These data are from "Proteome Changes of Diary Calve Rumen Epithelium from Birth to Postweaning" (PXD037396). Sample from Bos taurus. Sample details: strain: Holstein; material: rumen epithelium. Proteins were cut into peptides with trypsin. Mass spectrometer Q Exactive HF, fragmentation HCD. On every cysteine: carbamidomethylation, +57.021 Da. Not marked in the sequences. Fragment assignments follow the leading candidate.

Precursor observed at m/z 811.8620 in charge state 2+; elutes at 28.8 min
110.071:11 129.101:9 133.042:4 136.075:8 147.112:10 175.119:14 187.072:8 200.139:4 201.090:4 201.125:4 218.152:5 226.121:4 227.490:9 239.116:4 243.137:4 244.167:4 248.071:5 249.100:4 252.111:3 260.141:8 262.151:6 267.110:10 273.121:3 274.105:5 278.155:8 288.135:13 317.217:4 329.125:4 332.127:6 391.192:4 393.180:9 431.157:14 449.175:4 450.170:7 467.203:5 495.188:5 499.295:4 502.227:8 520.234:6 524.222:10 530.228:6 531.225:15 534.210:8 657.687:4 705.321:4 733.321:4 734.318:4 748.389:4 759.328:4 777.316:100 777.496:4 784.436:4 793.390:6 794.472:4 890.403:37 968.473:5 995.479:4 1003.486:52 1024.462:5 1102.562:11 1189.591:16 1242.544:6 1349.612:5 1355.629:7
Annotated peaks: y(1) +R = 175.119 | y(2) +S = 262.151 | y(3) +E = 391.192 | y(4) +E = 520.234 | y(6) +PC = 777.316 | y(7) +L = 890.403 | y(8) +L = 1003.486 | y(9) +V = 1102.562 | y(10) +S = 1189.591 | y(11) +C = 1349.612 | b(2) +GE = 187.072 | b(3) +S = 274.105 | b(7) = 733.321 | y(4)-H2O = 502.227 | a(7) = 705.321 | int(SC) = 248.071 | imm. C(cam) = 133.042
Match: GESCSVLLPCEESR (very strong, 99%)
Modifications: only the fixed ones
Molecular formula: C64H107N19O26S2
Theoretical neutral mass: 1621.7076 Da
Error: +1.1 ppm
Share of listed intensity explained: 50%
Cleavages seen: 11 of 13
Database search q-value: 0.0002
Taxon: Bos taurus
Order taken from the database: G1-E2, P9-C10